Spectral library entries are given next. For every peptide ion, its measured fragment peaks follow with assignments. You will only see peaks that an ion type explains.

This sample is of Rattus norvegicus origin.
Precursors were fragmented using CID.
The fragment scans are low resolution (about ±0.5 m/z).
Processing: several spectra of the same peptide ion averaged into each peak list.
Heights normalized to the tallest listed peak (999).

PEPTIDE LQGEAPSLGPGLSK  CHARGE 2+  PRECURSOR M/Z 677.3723
225.1 33 b2-NH3
234.2 29 y2
242.1 92 b2
410.2 65 b4-H2O
428.2 84 b4
471.3 27 a5
481.3 45 b5-H2O
499.2 107 b5
500.3 24 b5 isotope
501.4 86 y5
558.4 272 y6
559.4 66 y6 isotope
653.5 23 y7-H2O
668.5 73 parent-H2O++
758.5 31 y8
778.4 41 b8-H2O
796.4 116 b8
797.4 43 b8 isotope
837.5 28 y9-H2O
853.5 43 b9
855.5 999 y9
856.5 416 y9 isotope
926.6 353 y10
927.6 172 y10 isotope
1055.6 43 y11
1056.6 23 y11 isotope
1112.6 621 y12
1113.6 321 y12 isotope
1120.6 69 b12
1121.6 35 b12 isotope
1207.6 22 b13
ID confidence: very strong

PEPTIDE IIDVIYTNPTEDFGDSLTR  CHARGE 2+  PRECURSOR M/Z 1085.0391
441.3 80 b4
459.3 54 y4-NH3
476.4 131 y4
554.2 111 b5
591.5 72 y5
648.4 206 y6
649.4 65 y6 isotope
717.3 78 b6
795.4 155 y7
800.4 146 b7-H2O
818.4 124 b7
910.4 283 y8
911.5 128 y8 isotope
932.4 273 b8
933.3 94 b8 isotope
1039.4 93 y9
1219.5 112 y11-H2O
1237.5 999 y11
1238.5 579 y11 isotope
1241.5 54 b11-H2O
1242.6 56 b11-NH3
1259.6 107 b11
1351.6 661 y12
1352.6 326 y12 isotope
1452.6 353 y13
1453.6 249 y13 isotope
1521.6 185 b13
1522.6 118 b13 isotope
1597.6 92 y14-H2O
1615.6 481 y14
1616.6 354 y14 isotope
1711.7 93 y15-NH3
1728.7 120 y15
1729.6 93 y15 isotope
ID confidence: very strong

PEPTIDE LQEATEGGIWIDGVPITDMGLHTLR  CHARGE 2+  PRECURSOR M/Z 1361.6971
639.6 32 y5
696.5 44 y6
769.4 44 b8-NH3
827.6 269 y7
828.5 115 y7 isotope
881.5 72 b9-H2O
899.6 64 b9
900.6 29 b9 isotope
1043.4 77 y9
1044.5 49 y9 isotope
1068.5 30 b10-NH3
1085.6 41 b10
1180.7 59 b11-H2O
1198.7 71 b11
1199.6 36 b11 isotope
1235.8 62 y11-H2O
1236.9 39 y11-H2O isotope
1253.7 999 y11
1254.7 553 y11 isotope
1296.6 46 b12-NH3
1313.7 179 b12
1314.7 116 b12 isotope
1409.7 610 y13
1410.8 406 y13 isotope
1451.6 89 b14-H2O
1469.7 83 b14
1470.8 47 b14 isotope
1524.8 240 y14
1525.8 142 y14 isotope
1638.1 120 y15
1639.1 62 y15 isotope
1824.1 209 y16
1825.1 133 y16 isotope
ID confidence: very strong

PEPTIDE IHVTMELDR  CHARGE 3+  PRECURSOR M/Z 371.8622
175.1 63 y1
202.1 144 y3++
257.7 90 y4-H2O++
266.7 108 y4++
282.7 107 b5-H2O++
290.1 279 y2
291.6 121 b5++
332.3 101 y5++
347.3 127 b6-H2O++
350.1 123 b3
351.3 23 b3 isotope
356.2 999 b6++
403.3 861 y3
404.2 104 y3 isotope
412.8 239 b7++
451.3 136 b4
452.3 21 b4 isotope
532.2 393 y4
533.3 57 y4 isotope
564.3 29 b5-H2O
582.3 212 b5
583.3 37 b5 isotope
711.3 132 b6
712.4 28 b6 isotope
ID confidence: very strong

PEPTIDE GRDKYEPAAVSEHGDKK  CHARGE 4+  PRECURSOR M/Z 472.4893
275.2 90 y2
374.4 144 y11-H2O+++
380.4 95 y11+++
447.3 33 y4
457.3 61 b4
458.3 23 b4 isotope
459.4 84 b8++
521.5 24 y10++
538.5 999 b15+++
561.0 174 y11-H2O++
569.7 235 y11++
581.2 404 b16+++
749.4 103 b6 or b14++
ID confidence: very strong